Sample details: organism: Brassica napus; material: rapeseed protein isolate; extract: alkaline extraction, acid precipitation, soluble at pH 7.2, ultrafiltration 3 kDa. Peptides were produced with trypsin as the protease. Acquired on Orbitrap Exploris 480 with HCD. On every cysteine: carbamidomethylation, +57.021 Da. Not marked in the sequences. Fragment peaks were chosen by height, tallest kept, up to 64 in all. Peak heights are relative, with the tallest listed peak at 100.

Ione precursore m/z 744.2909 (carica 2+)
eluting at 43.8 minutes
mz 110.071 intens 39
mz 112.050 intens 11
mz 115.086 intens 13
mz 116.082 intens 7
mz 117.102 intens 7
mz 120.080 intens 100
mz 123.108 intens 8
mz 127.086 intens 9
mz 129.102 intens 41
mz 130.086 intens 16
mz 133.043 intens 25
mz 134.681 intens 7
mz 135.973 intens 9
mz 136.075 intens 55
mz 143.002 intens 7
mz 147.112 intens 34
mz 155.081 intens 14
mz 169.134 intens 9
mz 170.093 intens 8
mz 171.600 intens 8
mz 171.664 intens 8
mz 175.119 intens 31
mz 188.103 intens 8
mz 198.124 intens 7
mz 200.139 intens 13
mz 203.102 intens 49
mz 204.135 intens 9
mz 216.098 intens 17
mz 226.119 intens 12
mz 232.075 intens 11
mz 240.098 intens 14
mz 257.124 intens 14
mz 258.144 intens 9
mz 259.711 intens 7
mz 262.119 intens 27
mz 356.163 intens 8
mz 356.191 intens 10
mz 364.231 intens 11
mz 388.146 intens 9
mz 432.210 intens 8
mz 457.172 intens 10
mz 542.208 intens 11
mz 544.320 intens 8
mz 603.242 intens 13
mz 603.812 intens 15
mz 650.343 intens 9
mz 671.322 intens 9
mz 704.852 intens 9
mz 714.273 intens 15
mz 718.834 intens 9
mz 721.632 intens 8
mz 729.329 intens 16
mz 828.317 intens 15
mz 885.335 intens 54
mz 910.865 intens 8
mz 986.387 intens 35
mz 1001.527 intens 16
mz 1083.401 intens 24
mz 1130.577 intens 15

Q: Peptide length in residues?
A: It has 12 residues.

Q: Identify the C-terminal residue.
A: It is lysine (K).

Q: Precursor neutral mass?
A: M = (m/z − 1.00728) × 2 = 1486.567 Da.

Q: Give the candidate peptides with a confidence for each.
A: [Gln->pyro-Glu]-QEFNTGNDCYEK
Match confidence: secure, 99%

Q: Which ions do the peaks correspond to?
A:
120.080  immonium F
129.102  y1-H2O
130.086  y1-NH3
133.043  immonium C(cam)
136.075  immonium Y
147.112  y1
258.144  y2-H2O
388.146  b3
542.208  y9-NH3 2+
603.242  b5
714.273  y5
828.317  y6
885.335  y7
986.387  y8
1083.401  y9-NH3

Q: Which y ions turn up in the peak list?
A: y1, y5, y6, y7 and y8.